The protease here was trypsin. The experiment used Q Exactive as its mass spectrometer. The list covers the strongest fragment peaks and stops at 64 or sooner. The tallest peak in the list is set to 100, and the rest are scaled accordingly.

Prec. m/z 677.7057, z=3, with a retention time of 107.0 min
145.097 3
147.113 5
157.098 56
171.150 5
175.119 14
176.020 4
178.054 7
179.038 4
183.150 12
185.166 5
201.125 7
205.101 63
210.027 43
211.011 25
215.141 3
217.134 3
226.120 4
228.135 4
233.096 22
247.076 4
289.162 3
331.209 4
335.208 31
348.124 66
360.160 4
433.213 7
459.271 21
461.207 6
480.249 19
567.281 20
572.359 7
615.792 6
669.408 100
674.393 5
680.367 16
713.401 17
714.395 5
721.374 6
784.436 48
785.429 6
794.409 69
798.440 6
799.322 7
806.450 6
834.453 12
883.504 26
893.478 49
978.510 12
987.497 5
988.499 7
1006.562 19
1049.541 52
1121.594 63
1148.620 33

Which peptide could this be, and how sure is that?
GGEVGAHILSGAVVDPIGINR, 0.99

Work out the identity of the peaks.
669.408: y6
1049.541: b12
784.436: y7
1148.620: b13
335.208: y6++
883.504: y8
459.271: y4
175.119: y1
978.510: b11
834.453: b9
572.359: y5
721.374: b8
228.135: int(VGA)
289.162: y2

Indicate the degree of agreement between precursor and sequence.
m/z (calc) = 677.7042; error = +2.2 ppm.

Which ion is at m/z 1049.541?
Assignment for m/z 1049.541: b12, i.e. the first 12 residues (GGEVGAHILSGA), charge 1+.

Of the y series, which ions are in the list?
y1, y2, y4, y5, y6, y7 and y8.